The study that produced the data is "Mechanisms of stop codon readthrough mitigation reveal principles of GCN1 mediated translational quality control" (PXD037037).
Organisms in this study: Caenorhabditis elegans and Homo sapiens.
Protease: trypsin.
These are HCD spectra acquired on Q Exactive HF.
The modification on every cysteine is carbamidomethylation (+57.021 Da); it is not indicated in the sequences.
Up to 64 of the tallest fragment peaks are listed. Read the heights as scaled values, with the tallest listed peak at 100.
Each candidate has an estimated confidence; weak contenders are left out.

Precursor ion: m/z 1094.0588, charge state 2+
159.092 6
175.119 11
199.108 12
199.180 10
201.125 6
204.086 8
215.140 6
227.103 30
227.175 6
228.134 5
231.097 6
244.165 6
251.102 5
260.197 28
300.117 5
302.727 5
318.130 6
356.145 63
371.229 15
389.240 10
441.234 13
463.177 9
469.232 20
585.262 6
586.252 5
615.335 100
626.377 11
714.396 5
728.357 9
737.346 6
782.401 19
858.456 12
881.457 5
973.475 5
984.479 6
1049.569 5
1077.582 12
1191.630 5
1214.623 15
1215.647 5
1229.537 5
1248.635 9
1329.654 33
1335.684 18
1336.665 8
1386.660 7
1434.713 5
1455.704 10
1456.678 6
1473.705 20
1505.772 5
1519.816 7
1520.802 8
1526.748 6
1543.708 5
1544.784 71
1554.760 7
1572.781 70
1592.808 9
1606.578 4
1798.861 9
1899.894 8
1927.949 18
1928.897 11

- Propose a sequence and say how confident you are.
  #1 LIGWRPVNYDDGSVPEEIK | 0.99

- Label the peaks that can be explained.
  imm(W) 159.092, internal PE-CO 199.108, a2 199.180, internal PE 227.103, b2 227.175, y2 260.197, internal PEE 356.145, y3-H2O 371.229, y3 389.240, internal PEEI 469.232, y5 615.335, b5 626.377, y6 714.396, b13-H2O++ 728.357, b13++ 737.346, y8 858.456, y9 973.475, b10 1214.623, b11 1329.654, b12 1386.660, b13-H2O 1455.704, b13-NH3 1456.678, b13 1473.705, y14-H2O 1543.708, a14 1544.784, b14-H2O 1554.760, b14 1572.781, b16 1798.861

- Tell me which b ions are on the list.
  b2, b5, b10, b11, b12, b13, b14 and b16.

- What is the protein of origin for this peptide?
  Probable sodium/potassium-transporting ATPase subunit beta-3 (nkb-3, Q9XUY5, Caenorhabditis elegans), residues 195 to 213.